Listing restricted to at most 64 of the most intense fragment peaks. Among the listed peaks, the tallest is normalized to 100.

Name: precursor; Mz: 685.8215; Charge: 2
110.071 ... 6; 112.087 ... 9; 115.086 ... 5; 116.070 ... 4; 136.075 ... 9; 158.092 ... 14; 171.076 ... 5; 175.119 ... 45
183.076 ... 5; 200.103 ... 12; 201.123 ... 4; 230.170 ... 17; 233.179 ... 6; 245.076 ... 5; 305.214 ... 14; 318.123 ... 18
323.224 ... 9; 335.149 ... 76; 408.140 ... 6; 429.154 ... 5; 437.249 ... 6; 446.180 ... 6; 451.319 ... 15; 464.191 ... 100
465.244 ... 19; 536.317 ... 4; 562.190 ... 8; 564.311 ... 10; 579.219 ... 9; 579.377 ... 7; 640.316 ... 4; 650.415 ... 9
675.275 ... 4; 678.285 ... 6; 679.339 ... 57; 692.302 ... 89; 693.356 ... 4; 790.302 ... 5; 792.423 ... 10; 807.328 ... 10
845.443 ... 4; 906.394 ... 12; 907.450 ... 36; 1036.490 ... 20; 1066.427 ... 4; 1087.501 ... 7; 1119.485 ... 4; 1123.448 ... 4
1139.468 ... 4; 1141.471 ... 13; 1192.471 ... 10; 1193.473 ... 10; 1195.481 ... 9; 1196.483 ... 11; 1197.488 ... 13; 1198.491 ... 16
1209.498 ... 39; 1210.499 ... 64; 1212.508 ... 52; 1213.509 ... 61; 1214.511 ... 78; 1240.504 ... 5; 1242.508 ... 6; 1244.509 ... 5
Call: (+304.21)-C(+57.02)VDIDEC(+57.02)R [secure, 99%]
Theoretical neutral mass: 1369.6291 Da | Precursor mass error: -0.5 ppm | Order not shown by the fragments: none
Fragment ions:
110.071 ... 6 = unassigned; 112.087 ... 9 = imm. R-NH3; 115.086 ... 5 = unassigned; 116.070 ... 4 = unassigned; 136.075 ... 9 = unassigned; 158.092 ... 14 = y1-NH3; 171.076 ... 5 = unassigned; 175.119 ... 45 = y1
183.076 ... 5 = unassigned; 200.103 ... 12 = unassigned; 201.123 ... 4 = unassigned; 230.170 ... 17 = unassigned; 233.179 ... 6 = unassigned; 245.076 ... 5 = internal DE; 305.214 ... 14 = intact tag; 318.123 ... 18 = y2-NH3
323.224 ... 9 = unassigned; 335.149 ... 76 = y2; 408.140 ... 6 = unassigned; 429.154 ... 5 = unassigned; 437.249 ... 6 = a1; 446.180 ... 6 = y3-H2O; 451.319 ... 15 = unassigned; 464.191 ... 100 = y3
465.244 ... 19 = b1; 536.317 ... 4 = a2; 562.190 ... 8 = y4-NH3; 564.311 ... 10 = b2; 579.219 ... 9 = y4; 579.377 ... 7 = unassigned; 640.316 ... 4 = unassigned; 650.415 ... 9 = unassigned
675.275 ... 4 = y5-NH3; 678.285 ... 6 = unassigned; 679.339 ... 57 = b3; 692.302 ... 89 = y5; 693.356 ... 4 = unassigned; 790.302 ... 5 = y6-NH3; 792.423 ... 10 = b4; 807.328 ... 10 = y6
845.443 ... 4 = unassigned; 906.394 ... 12 = y7; 907.450 ... 36 = b5; 1036.490 ... 20 = b6; 1066.427 ... 4 = unassigned; 1087.501 ... 7 = unassigned; 1119.485 ... 4 = unassigned; 1123.448 ... 4 = unassigned
1139.468 ... 4 = unassigned; 1141.471 ... 13 = unassigned; 1192.471 ... 10 = unassigned; 1193.473 ... 10 = unassigned; 1195.481 ... 9 = unassigned; 1196.483 ... 11 = unassigned; 1197.488 ... 13 = unassigned; 1198.491 ... 16 = unassigned
1209.498 ... 39 = unassigned; 1210.499 ... 64 = unassigned; 1212.508 ... 52 = unassigned; 1213.509 ... 61 = unassigned; 1214.511 ... 78 = unassigned; 1240.504 ... 5 = unassigned; 1242.508 ... 6 = unassigned; 1244.509 ... 5 = unassigned

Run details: The material is from Homo sapiens. The peptides come from proteins digested with trypsin. Instrument and fragmentation method: Orbitrap Exploris 480, HCD.